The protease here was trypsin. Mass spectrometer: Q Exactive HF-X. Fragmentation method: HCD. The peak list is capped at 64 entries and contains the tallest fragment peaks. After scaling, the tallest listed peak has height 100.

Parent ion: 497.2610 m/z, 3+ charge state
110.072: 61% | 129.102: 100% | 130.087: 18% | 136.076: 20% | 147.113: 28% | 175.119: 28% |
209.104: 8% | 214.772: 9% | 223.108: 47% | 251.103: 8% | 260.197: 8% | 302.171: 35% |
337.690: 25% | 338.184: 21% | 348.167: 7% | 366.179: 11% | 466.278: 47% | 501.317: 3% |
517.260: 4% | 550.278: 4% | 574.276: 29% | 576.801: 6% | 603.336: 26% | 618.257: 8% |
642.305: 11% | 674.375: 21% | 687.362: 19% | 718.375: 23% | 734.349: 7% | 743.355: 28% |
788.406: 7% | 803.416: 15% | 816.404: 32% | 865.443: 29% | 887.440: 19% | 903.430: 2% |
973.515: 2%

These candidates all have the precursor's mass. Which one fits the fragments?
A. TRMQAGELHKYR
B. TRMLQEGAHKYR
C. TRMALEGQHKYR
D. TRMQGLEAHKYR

Which one? D, TRMQGLEAHKYR.

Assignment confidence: high
Peak labels: imm(H) = 110.072, y3 = 466.278, y4++ = 302.171, b7 = 816.404, b5 = 574.276, y1 = 175.119, y4 = 603.336, y5++ = 337.690, y5 = 674.375, y2 = 338.184, imm(Y) = 136.076, b8 = 887.440, b6 = 687.362, y6 = 803.416, int(AH) = 209.104, a7 = 788.406, b10++ = 576.801, b4 = 517.260, y8 = 973.515